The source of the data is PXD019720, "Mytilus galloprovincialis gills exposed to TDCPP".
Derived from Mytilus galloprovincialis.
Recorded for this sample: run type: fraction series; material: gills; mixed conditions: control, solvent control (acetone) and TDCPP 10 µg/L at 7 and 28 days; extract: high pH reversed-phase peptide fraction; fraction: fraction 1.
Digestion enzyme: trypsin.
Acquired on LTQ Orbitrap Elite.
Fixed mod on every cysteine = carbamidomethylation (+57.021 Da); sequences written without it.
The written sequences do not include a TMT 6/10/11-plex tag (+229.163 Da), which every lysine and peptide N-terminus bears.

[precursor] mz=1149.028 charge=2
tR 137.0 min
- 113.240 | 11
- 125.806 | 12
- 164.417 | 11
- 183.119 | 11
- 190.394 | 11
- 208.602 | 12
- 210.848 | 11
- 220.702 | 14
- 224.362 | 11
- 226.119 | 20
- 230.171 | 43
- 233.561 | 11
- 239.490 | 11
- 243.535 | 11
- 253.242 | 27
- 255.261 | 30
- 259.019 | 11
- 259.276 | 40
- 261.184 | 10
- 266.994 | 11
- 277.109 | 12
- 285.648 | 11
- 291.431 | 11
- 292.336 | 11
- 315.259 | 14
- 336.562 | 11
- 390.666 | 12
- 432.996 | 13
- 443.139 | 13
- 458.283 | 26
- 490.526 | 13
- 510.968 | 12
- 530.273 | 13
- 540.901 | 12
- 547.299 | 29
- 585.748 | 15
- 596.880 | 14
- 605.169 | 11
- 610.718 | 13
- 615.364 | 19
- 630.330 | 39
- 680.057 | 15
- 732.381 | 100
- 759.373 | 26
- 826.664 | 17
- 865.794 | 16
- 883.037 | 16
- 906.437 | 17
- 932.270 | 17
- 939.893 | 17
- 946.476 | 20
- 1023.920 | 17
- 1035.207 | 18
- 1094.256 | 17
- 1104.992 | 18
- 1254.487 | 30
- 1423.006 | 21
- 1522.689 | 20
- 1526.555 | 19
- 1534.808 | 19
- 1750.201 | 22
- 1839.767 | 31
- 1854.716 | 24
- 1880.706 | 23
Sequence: IDGDEFSNEDVDGQPGAFR
Confidence: 0.90
Modifications: only the fixed ones
Molecular formula: C95[13C]4H146N25[15N]O37
Monoisotopic mass: 2296.0447 Da
Explained intensity: 32%
Bonds covered: 7 of 18
Taxon: Mytilus galloprovincialis
Annotation: 226.12 is internal PGA, 230.17 is whole tag, 315.26 is a1, 458.28 is b2, 530.27 is y5-NH3, 547.30 is y5, 630.33 is b4, 732.38 is y7, 759.37 is b5, 906.44 is b6, 946.48 is y9, 1839.77 is y17